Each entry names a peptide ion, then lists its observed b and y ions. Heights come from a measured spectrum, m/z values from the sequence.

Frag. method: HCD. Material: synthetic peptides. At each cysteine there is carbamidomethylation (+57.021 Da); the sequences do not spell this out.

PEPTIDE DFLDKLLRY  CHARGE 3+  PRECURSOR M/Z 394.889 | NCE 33
	564.3504,100 <y4>
	451.2664,80 <y3>
	807.4723,49 <y6>
	692.4454,39 <y5>
	404.2398,34 <y6 2+>
	460.7818,28 <y7 2+>
	346.7263,26 <y5 2+>
	338.1823,16 <y2>
	263.1026,9 <b2>
	534.3160,5 <y8 2+>
	182.0812,2 <y1>
	376.1867,2 <b3>

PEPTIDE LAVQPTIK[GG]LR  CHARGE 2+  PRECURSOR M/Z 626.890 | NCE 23
	841.5254,100 <y6>
	412.2554,26 <b4>
	969.5840,15 <y7>
	534.8298,14 <y8 2+>
	284.1969,12 <b3>
	185.1284,10 <b2>
	485.2956,10 <y7 2+>
	421.2664,9 <y6 2+>
	530.3409,4 <y3>
	570.3484,4 <y9 2+>
	744.4727,3 <y5>
	1068.6523,3 <y8>
	175.1190,2 <y1>
	288.2030,2 <y2>
	643.4250,2 <y4>
	723.4399,1 <b7>
	1078.6619,1 <b9>

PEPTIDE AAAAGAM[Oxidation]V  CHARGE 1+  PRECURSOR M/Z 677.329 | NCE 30
	413.2143,100 <b6>
	464.2173,96 <y5>
	560.2497,93 <b7>
	265.1216,88 <y2>
	393.1802,64 <y4>
	535.2545,64 <y6>
	342.1772,47 <b5>
	336.1588,30 <y3>
	214.1186,14 <b3>

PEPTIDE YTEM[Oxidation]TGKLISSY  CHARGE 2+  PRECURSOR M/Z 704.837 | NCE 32
	182.0812,100 <y1>
	269.1132,73 <y2>
	265.1183,28 <b2>
	940.4445,20 <b8>
	356.1452,19 <y3>
	767.4298,14 <y7>
	868.4775,14 <y8>
	394.1609,11 <b3>
	1053.5286,10 <b9>
	541.1963,9 <b4>
	827.3604,9 <b7>
	1015.5129,8 <y9>
	699.2654,5 <b6>
	1144.5554,5 <y10>
	710.4083,4 <y6>
	414.1838,3 <b7 2+>
	469.2293,3 <y4>
	470.7259,3 <b8 2+>
	642.2440,3 <b5>
	1140.5605,3 <b10>
	570.7839,2 <b10 2+>
	1227.5925,2 <b11>
	1245.6031,1 <y11>

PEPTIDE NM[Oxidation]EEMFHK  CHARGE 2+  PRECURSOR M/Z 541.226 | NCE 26
	820.3658,100 <y6>
	262.0856,54 <b2>
	484.2042,44 <y7 2+>
	691.3232,34 <y5>
	147.1128,26 <y1>
	284.1717,25 <y2>
	562.2806,24 <y4>
	431.2401,17 <y3>
	391.1282,12 <b3>
	520.1708,12 <b4>
	935.3386,12 <b7>
	468.1729,5 <b7 2+>
	967.4012,5 <y7>
	651.2113,4 <b5>
	798.2797,4 <b6>

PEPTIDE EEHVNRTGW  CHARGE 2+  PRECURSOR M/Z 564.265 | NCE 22
	435.2225,100 <y7 2+>
	633.3104,44 <y5>
	732.3787,33 <y6>
	396.1514,24 <b3>
	495.2198,17 <b4>
	499.7438,16 <y8 2+>
	462.2201,11 <b8 2+>
	869.4377,9 <y7>
	433.7094,7 <b7 2+>
	205.0972,6 <y1>
	262.1186,6 <y2>
	519.2674,6 <y4>
	765.3638,6 <b6>
	259.0925,5 <b2>
	363.1663,5 <y3>
	923.4330,4 <b8>
	609.2627,2 <b5>
	866.4115,2 <b7>